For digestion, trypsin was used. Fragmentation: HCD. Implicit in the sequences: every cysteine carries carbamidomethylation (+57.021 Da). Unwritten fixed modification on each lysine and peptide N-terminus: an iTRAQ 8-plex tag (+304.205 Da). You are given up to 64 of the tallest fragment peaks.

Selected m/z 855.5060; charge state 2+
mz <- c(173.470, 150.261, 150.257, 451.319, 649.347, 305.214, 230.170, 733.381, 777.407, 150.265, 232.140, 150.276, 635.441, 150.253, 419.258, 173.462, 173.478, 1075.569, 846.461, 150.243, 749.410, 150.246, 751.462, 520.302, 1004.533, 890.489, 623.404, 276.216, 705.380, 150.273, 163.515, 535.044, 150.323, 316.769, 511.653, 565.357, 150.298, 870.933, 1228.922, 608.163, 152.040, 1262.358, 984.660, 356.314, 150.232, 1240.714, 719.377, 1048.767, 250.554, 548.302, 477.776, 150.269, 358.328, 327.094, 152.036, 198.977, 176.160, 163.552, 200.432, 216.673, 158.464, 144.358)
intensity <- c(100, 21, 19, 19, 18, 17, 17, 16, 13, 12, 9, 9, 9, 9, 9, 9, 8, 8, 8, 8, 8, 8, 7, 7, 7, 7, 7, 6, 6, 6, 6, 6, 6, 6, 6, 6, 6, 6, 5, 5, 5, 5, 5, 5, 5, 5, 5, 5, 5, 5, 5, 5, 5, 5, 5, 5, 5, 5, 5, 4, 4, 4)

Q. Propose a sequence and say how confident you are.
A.
#1 NTEQINAAIK | 99%

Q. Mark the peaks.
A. 451.319 is y(1), 649.347 is b(3), 305.214 is cleaved tag, 777.407 is b(4), 635.441 is y(3), 419.258 is b(1), 1075.569 is b(7), 749.410 is a(4), 520.302 is b(2), 1004.533 is b(6), 890.489 is b(5)